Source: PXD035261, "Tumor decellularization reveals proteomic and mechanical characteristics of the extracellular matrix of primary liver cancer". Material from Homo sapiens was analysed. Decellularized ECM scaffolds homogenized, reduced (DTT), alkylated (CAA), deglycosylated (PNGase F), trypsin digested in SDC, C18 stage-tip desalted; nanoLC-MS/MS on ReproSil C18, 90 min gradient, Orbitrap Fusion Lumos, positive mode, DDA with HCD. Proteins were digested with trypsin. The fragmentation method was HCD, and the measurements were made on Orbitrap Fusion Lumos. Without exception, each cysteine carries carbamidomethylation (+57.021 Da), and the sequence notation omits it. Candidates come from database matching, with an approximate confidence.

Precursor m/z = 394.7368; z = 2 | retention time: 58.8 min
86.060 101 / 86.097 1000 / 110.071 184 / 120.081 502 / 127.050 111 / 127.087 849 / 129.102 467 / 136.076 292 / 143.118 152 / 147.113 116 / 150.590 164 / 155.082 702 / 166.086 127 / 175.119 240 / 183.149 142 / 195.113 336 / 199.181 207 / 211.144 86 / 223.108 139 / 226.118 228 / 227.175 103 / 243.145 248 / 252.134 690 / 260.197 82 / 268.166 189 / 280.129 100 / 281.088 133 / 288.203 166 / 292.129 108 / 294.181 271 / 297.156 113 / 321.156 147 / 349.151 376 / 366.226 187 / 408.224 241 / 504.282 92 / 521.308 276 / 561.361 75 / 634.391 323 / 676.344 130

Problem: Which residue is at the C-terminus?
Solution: Phenylalanine (F).

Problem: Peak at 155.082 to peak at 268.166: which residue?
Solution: It works out to 113.084, which fits leucine or isoleucine (L/I) (residue mass 113.084).

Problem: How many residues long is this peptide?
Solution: The peptide is 7 residues long.

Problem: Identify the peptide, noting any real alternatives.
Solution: GPLLNKF
Match confidence: secure

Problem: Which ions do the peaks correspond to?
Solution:
166.086 → y_1
294.181 → y_2
408.224 → y_3
521.308 → y_4
634.391 → y_5
366.226 → y_6^2
155.082 → b_2
268.166 → b_3
504.282 → y_4-17
127.087 → a_2
183.149 → int. PL-28
199.181 → int. LL-28
211.144 → int. PL
227.175 → int. LL
243.145 → int. NK
86.097 → imm(L/I)
120.081 → imm(F)

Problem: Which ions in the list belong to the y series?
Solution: y1, y2, y3, y4, y5 and y6.

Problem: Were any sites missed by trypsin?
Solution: Uncut after K6; total 1.